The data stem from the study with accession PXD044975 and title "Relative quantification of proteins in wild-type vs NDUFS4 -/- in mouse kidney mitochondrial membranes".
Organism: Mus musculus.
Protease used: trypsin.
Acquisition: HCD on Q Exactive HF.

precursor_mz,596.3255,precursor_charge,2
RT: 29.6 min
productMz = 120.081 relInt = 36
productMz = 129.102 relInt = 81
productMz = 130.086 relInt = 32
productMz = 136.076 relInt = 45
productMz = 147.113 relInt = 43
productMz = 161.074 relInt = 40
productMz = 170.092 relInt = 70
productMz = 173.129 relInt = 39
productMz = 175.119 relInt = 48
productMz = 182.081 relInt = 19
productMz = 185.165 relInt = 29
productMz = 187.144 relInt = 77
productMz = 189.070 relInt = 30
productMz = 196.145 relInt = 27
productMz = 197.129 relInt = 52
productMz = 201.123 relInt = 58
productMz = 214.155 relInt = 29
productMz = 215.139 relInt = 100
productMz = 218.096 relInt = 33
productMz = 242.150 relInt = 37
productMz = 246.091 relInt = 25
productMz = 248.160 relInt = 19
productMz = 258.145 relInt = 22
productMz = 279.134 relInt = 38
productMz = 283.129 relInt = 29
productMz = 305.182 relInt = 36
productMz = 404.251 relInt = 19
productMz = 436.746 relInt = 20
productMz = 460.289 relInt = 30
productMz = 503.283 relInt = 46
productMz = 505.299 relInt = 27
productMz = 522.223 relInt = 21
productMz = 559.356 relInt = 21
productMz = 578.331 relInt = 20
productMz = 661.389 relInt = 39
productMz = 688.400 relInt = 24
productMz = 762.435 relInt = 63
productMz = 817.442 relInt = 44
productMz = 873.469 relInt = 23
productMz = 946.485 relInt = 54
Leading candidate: GMLQTGVTVGTK (prob. 99%)
Calculated monoisotopic mass: 1190.6329 Da
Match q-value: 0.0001
Source protein: NAD(P)H oxidoreductase RTN4IP1, mitochondrial (Rtn4ip1, Q924D0)
Location: 316-327
Protein's organism: Mus musculus
Stretches of unproven order: G1-M2, L3-Q4, G6-V7
Assignments:
y1	147.113
y2	248.160
y3	305.182
y4	404.251
y5	505.299
y7	661.389
y8	762.435
b2	189.070
y1-H2O	129.102
y1-NH3	130.086
y9-NH3	873.469
y9-H2O++	436.746
a2	161.074
internal-TGV	258.145